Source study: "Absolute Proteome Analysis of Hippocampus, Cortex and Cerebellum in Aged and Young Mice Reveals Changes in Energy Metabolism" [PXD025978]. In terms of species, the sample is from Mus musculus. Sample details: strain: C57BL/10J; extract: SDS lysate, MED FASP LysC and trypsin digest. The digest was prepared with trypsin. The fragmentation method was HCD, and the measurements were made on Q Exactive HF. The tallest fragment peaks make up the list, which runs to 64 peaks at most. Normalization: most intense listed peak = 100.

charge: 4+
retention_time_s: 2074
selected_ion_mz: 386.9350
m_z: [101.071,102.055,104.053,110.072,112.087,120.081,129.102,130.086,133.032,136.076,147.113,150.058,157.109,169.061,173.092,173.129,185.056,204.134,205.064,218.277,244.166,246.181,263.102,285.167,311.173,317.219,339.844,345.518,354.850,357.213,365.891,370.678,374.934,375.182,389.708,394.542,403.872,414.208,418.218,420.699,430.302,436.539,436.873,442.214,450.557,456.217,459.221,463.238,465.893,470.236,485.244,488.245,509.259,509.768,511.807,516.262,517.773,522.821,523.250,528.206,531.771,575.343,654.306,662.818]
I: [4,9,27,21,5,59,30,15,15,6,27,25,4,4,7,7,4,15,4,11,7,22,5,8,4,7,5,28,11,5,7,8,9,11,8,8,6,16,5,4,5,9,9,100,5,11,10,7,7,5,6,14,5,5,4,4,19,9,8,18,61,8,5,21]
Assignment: RQEAHRFHFDAM
P(correct): 0.99
Other candidates: n/a
Modified residues: none; Precursor mass error: +0.4 ppm; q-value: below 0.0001; Species: Mus musculus; Order taken from the database: R1-Q2, H5-R6
Annotated peaks: imm. Q (101.071) | imm. E (102.055) | imm. M (104.053) | imm. H (110.072) | imm. R-NH3 (112.087) | imm. F (120.081) | y1 (150.058) | internal-FD (263.102) | b2 (285.167) | b8+++ (354.850) | b6++ (389.708) | b9+++ (403.872) | b3 (414.208) | b10+++ (442.214) | b7++ (463.238) | b11+++ (465.893) | b4 (485.244) | b8++ (531.771) | b10-NH3++ (654.306) | b10++ (662.818)